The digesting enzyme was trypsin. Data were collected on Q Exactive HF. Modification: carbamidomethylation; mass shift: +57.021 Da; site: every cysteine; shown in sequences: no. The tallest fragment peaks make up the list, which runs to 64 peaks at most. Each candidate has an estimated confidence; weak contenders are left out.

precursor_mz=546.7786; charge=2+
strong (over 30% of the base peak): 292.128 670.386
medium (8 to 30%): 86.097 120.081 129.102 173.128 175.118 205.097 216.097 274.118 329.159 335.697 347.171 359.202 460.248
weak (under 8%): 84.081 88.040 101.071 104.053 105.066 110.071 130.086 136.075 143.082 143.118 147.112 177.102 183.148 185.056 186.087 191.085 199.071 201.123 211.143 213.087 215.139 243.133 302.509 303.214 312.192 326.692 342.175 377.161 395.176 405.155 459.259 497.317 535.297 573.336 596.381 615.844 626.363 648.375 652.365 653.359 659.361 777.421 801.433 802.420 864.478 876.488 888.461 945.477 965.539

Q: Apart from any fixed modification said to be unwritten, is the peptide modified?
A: Modifications to report: none.

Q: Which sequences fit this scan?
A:
- FGSMPLTPSR [almost certain]

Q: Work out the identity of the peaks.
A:
  670.39 y6
  292.13 b3
  120.08 imm F
  335.70 y6++
  274.12 b3-H2O
  86.10 imm L/I
  205.10 b2
  359.20 y3
  460.25 y4
  175.12 y1
  104.05 imm M
  573.34 y5
  888.46 y8
  945.48 y9
  183.15 internal PL-CO
  801.43 y7
  177.10 a2
  211.14 internal PL
  326.69 y6-H2O++
  342.18 y3-NH3
  215.14 internal LT
  653.36 y6-NH3
  312.19 internal PLT
  405.16 b4-H2O

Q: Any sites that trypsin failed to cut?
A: Zero missed sites.

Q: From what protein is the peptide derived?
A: non-specific serine/threonine protein kinase (A0A7M7T6N7), residues 5171 to 5180; the same sequence is also encoded elsewhere (other genes: 9).

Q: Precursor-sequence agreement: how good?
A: theoretical_mz=546.7790; error=-0.7 ppm.